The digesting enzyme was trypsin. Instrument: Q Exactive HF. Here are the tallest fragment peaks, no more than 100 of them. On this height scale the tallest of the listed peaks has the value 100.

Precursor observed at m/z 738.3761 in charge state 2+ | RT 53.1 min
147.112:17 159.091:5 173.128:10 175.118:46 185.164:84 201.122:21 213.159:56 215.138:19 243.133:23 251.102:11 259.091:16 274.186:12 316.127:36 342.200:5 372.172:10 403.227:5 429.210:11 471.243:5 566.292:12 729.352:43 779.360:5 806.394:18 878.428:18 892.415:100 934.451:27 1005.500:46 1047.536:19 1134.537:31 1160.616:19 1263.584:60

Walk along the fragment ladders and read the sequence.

The 2+ precursor ion, m/z 738.3761, has neutral mass 1474.738 Da.

The y-ion series, read from the C-terminus, with a start of 19.018 (water plus a proton):
y1 175.118: +156.100 = R
y2 274.186: +99.068 = V
y3 403.227: +129.041 = E
y4 566.292: +163.065 = Y
y5 729.352: +163.060 = Y
y6 892.415: +163.063 = Y
y7 1005.500: +113.085 = L/I
y8 1134.537: +129.037 = E
y9 1263.584: +129.047 = E
The last y ion falls 212.16 short of MH+, which corresponds to a gap that fits L/I + V (order open)

Starting from a proton (1.007), the b series reads from the N-terminus:
b2 213.159: +212.152 = a gap that fits L/I + V (order open)
b3 342.200: +129.041 = E
b4 471.243: +129.043 = E

Reading, N- to C-terminus: [212.152]EELYYYEVR (unresolved stretches are given as masses). I and L are not distinguished.

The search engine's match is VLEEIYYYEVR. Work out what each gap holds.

212.152: VL, 212.152 by calculation
The peptide's calculated mass is 1474.734 Da.

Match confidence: 99%
Peak identities: y1 175.118, a2 185.164, b2 213.159, int LE-CO 215.138, int LE 243.133, int EE 259.091, y2 274.186, b3 342.200, int LEE 372.172, y3 403.227, b4 471.243, y4 566.292, y5 729.352, y6 892.415, y7 1005.500, y8 1134.537, y9 1263.584